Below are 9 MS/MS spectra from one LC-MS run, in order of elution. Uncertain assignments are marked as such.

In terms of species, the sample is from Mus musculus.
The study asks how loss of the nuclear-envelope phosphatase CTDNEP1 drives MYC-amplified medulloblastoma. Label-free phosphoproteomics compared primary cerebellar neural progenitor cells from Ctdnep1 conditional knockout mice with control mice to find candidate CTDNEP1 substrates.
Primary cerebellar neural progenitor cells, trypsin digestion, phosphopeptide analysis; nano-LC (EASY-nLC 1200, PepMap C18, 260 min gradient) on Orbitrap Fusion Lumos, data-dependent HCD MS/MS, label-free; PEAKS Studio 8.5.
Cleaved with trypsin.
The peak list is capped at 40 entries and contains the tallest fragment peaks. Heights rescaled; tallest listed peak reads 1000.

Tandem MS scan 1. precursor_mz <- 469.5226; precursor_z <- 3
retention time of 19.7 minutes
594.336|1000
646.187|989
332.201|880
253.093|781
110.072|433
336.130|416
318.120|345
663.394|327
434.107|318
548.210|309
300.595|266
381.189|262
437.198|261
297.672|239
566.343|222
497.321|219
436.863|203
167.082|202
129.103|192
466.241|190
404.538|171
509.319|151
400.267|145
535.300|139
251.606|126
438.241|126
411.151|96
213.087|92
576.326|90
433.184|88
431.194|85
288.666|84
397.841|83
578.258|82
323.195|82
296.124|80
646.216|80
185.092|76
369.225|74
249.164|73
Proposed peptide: HDT(+79.97)PDPS(+79.97)PPRK
Confidence: very strong, 99%
Cleavages seen: 5 of 10
Species: Mus musculus
Annotated peaks:
ion	m/z
y3	400.267
y4	497.321
y4^2	249.164
y6^2	381.189
b2	253.093
b3	434.107
b5	646.187
y1-H2O	129.103
y5-H3PO4	566.343
y6-H3PO4	663.394
y6-H3PO4^2	332.201
y8-H3PO4^2	438.241
b3-H3PO4	336.130
b4-H3PO4	433.184
b5-H3PO4	548.210
prec-H3PO4^3	436.863
internal-PD-CO	185.092
internal-PD	213.087
immonium H	110.072
prec-H3PO4^3 isotope	437.198

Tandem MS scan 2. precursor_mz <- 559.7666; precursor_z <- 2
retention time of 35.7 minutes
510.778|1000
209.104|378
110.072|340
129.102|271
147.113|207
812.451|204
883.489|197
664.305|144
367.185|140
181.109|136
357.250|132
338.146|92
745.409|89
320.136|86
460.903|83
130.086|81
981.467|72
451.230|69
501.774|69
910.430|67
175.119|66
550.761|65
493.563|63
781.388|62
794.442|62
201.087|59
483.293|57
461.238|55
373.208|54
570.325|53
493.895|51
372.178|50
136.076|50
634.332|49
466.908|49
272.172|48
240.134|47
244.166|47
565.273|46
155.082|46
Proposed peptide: HAELSGS(+79.97)PLK
Confidence: strong, 95%
Could also be: HAELS(+79.97)GSPLK [very weak, 5%]
The doubt is over which residue is modified.
Cleavages seen: 6 of 9
Species: Mus musculus
Annotated peaks (top candidate):
ion	m/z
y1	147.113
y3	357.250
y7	781.388
y8	910.430
y9	981.467
b2	209.104
b3	338.146
b4	451.230
y1-H2O	129.102
y1-NH3	130.086
y5-H3PO4	483.293
y6-H3PO4	570.325
y8-H3PO4	812.451
y9-H3PO4	883.489
b3-H2O	320.136
b7-H3PO4	664.305
a2	181.109
prec-H3PO4^2	510.778
prec-H2O^2	550.761
internal-AE	201.087
immonium H	110.072

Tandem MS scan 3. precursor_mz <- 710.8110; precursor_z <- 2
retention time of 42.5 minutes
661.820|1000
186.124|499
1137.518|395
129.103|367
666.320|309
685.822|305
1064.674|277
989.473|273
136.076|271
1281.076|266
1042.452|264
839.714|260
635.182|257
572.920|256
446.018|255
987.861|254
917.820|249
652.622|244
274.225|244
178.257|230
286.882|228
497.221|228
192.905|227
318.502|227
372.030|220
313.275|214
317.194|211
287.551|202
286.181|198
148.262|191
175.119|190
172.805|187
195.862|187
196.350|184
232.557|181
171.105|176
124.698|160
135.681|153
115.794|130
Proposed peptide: KGSSS(+79.97)EVFSDAAR
Confidence: very weak, 35%
Could also be: KGSS(+79.97)SEVFSDAAR [very weak, 30%]; KGS(+79.97)SSEVFSDAAR [very weak, 20%]
The doubt is over which residue is modified.
Species: Mus musculus
Annotated peaks (top candidate):
ion	m/z
y1	175.119
y3	317.194
y6	666.320
b2	186.124
y11-H3PO4	1137.518
prec-H3PO4^2	661.820

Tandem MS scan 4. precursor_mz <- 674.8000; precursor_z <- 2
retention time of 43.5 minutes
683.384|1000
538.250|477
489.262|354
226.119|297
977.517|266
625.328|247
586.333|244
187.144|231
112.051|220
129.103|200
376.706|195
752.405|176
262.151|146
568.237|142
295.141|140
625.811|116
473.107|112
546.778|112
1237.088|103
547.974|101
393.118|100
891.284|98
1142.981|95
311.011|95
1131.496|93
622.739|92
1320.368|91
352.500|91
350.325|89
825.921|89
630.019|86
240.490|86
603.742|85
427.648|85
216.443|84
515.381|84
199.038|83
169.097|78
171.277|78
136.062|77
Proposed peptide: ASDPQS(+79.97)PPQVSR
Confidence: very strong, 98%
Cleavages seen: 4 of 11
Species: Mus musculus
Annotated peaks:
ion	m/z
y2	262.151
y5	586.333
y6	683.384
y9^2	538.250
y7-H3PO4	752.405
y7-H3PO4^2	376.706
y9-H3PO4	977.517
y9-H3PO4^2	489.262
y10-H3PO4^2	546.778
b6-H3PO4	568.237
prec-H3PO4^2	625.811
internal-PQ	226.119
internal-PQS(+79.97)	393.118

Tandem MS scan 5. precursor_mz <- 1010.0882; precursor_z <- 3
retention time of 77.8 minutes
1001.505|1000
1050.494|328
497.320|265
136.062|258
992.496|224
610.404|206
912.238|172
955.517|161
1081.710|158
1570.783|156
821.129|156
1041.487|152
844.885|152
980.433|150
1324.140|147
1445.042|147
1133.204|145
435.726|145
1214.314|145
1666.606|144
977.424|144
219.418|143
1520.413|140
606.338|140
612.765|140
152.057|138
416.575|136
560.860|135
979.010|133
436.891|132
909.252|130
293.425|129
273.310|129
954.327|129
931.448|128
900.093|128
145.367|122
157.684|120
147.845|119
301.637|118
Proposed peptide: VS(+79.97)DSESEDPPRPQAS(+79.97)DSESEELPKPR
Confidence: very weak, 10%
Could also be: VSDS(+79.97)ESEDPPRPQAS(+79.97)DSESEELPKPR [very weak, 10%]; VS(+79.97)DSESEDPPRPQASDS(+79.97)ESEELPKPR [very weak, 10%]; VSDS(+79.97)ESEDPPRPQASDS(+79.97)ESEELPKPR [very weak, 10%]
The doubt is over which residue is modified.
Annotated peaks (top candidate):
ion	m/z
y4	497.320
y5	610.404
y8	955.517
y18^2	1050.494
y18-H3PO4^2	1001.505
y18-H2O^2	1041.487
prec-H3PO4^3	977.424

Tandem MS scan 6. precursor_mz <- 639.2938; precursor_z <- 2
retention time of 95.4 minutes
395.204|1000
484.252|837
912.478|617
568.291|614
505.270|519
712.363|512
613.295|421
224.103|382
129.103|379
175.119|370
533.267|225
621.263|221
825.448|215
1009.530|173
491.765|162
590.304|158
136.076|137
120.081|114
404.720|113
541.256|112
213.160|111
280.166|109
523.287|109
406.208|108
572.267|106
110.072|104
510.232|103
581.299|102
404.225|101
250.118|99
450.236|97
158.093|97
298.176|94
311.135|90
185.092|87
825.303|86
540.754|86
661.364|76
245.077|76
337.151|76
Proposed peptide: ST(+79.97)PSLVEPPDR
Confidence: weak, 60%
Could also be: S(+79.97)TPSLVEPPDR [very weak, 35%]
The doubt is over which residue is modified.
Species: Mus musculus
Annotated peaks (top candidate):
ion	m/z
y1	175.119
y4	484.252
y5	613.295
y6	712.363
y7	825.448
y8	912.478
y9	1009.530
y9^2	505.270
y1-NH3	158.093
y7-H2O^2	404.225
prec-H3PO4^2	590.304
internal-PS	185.092
internal-LV	213.160
internal-PSL-H2O	280.166
internal-PSL	298.176

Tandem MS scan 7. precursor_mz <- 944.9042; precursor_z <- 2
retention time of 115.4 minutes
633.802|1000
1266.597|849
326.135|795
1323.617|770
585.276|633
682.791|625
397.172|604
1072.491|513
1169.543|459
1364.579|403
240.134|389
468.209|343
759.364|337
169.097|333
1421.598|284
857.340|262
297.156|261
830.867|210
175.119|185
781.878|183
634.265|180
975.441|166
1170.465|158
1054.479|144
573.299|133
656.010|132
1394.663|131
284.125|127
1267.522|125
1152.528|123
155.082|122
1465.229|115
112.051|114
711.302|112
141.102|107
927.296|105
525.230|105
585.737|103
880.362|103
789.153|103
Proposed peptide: (+42.01)-ADPAAGPPPSEGEES(+79.97)TVR
Confidence: moderate, 65%
Could also be: (+42.01)-ADPAAGPPPSEGEEST(+79.97)VR [very weak, 35%]
The doubt is over which residue is modified.
Species: Mus musculus
Annotated peaks (top candidate):
ion	m/z
y1	175.119
y7	857.340
y10	1170.465
y10^2	585.737
y11	1267.522
y11^2	634.265
y12	1364.579
y12^2	682.791
y13	1421.598
y13^2	711.302
y16^2	830.867
b3	326.135
b4	397.172
b5	468.209
b6	525.230
y5-H3PO4	573.299
y7-H3PO4	759.364
y9-H3PO4	975.441
y10-H3PO4	1072.491
y11-H3PO4	1169.543
y11-H3PO4^2	585.276
y12-H3PO4	1266.597
y12-H3PO4^2	633.802
y13-H3PO4	1323.617
y14-H3PO4	1394.663
y16-H3PO4^2	781.878
internal-PA-CO	141.102
internal-GP	155.082
internal-PA	169.097
internal-PAA	240.134
internal-DPA	284.125
internal-PAAG	297.156

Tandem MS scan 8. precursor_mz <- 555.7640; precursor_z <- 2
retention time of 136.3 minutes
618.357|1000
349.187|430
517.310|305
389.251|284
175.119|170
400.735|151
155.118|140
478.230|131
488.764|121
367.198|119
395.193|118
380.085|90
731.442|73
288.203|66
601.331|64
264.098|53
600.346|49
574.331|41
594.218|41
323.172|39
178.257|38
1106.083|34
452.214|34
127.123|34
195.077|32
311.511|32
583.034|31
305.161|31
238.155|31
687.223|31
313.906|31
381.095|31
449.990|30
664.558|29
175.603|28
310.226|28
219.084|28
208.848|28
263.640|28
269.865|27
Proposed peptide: (-17.03)-QT(+79.97)SITQTIR
Confidence: weak, 55%
Could also be: (-17.03)-QTS(+79.97)ITQTIR [weak, 45%]
The doubt is over which residue is modified.
Species: Mus musculus
Annotated peaks (top candidate):
ion	m/z
y1	175.119
y2	288.203
y3	389.251
y4	517.310
y5	618.357
y6	731.442
b3	380.085
b5	594.218
y5-H2O	600.346
y5-NH3	601.331
y7-H2O^2	400.735
b2-H3PO4	195.077
b4-H3PO4	395.193

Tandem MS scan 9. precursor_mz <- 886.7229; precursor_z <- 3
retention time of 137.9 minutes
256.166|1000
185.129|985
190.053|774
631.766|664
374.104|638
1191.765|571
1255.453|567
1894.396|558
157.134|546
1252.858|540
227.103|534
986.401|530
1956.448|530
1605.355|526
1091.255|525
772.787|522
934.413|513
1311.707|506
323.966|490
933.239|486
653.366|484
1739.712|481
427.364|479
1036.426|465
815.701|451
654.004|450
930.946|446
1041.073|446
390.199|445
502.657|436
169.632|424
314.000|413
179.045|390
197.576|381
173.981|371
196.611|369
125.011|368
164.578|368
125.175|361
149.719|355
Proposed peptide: LAALALASSENSST(+79.97)PEEC(+57.02)EEVNEK
Confidence: very weak, 15%
Could also be: LAALALASSENSS(+79.97)TPEEC(+57.02)EEVNEK [very weak, 15%]; LAALALAS(+79.97)SENSSTPEEC(+57.02)EEVNEK [very weak, 10%]; LAALALASSENS(+79.97)STPEEC(+57.02)EEVNEK [very weak, 10%]
The doubt is over which residue is modified.
Annotated peaks (top candidate):
ion	m/z
y3	390.199
y8	1036.426
y10^2	631.766
b2	185.129
b3	256.166
a2	157.134